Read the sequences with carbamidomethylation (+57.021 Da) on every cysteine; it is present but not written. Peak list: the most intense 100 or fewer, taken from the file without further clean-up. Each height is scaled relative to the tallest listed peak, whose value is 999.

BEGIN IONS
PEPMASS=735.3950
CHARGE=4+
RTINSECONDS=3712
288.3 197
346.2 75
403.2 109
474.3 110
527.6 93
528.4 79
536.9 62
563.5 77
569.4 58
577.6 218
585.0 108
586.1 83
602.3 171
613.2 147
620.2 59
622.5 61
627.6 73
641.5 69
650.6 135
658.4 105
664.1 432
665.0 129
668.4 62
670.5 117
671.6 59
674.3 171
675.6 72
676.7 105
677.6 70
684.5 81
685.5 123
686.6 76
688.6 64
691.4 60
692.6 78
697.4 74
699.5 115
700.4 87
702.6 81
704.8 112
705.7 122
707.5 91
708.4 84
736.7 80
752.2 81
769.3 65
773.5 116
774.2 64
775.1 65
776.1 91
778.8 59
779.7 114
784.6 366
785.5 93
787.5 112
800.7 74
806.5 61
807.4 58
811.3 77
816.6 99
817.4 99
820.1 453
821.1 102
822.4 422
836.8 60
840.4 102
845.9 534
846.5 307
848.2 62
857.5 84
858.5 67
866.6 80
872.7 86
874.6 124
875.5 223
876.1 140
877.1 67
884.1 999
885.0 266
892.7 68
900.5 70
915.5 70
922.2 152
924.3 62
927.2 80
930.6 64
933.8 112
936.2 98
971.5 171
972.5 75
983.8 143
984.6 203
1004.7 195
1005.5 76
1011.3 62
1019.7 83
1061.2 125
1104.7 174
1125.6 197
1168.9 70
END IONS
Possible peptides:
* LSKEETVLATVQALQTASHLSQQADLR isolated at M+1: 90%
Modifications: none | Bond coverage: 17 of 26 | Protein: Dolichyl-diphosphooligosaccharide--protein glycosyltransferase subunit 2 (RPN2, P04844) | Protein positions: 152-178 | Organism: Homo sapiens | Measured neutral mass: 2937.551 Da (M+1 peak) | Stretches of unproven order: L1-T6, A13-Q15, T16-A17, L26-R27
Assigned peaks: {"288.3": "y2+", "403.2": "y3+", "474.3": "y4+", "536.9": "b10++", "569.4": "b5-H2O+", "602.3": "y5+", "650.6": "b12++ or y18-H2O+++", "664.1": "y12++", "769.3": "b7-H2O+", "784.6": "y14++ or y22+++", "787.5": "b7+", "806.5": "b15++", "817.4": "y7+", "820.1": "y15++", "822.4": "b23+++", "845.9": "b24+++", "884.1": "y16++", "892.7": "b17++", "900.5": "b8+", "930.6": "y8+", "933.8": "y17++", "936.2": "b18++", "971.5": "b9+", "972.5": "b9+ isotope", "1004.7": "b19++", "1019.7": "y19++", "1061.2": "b20++", "1104.7": "b21++", "1125.6": "y21++", "1168.9": "b22++"}

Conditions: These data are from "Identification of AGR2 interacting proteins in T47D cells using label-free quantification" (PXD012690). Source organism: Homo sapiens. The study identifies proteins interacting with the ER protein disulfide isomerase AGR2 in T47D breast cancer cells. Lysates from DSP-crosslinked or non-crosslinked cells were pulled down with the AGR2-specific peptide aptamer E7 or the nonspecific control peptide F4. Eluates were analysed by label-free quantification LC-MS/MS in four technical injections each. Conditions of this sample: strain: T47D; material: cell lysate pull-down eluate; medium: DMEM high glucose with 10% fetal bovine serum. Digestion of the proteins employed trypsin. Instrument = LTQ Orbitrap Velos; fragmentation = CID. Fragment tolerance: 0.5 m/z.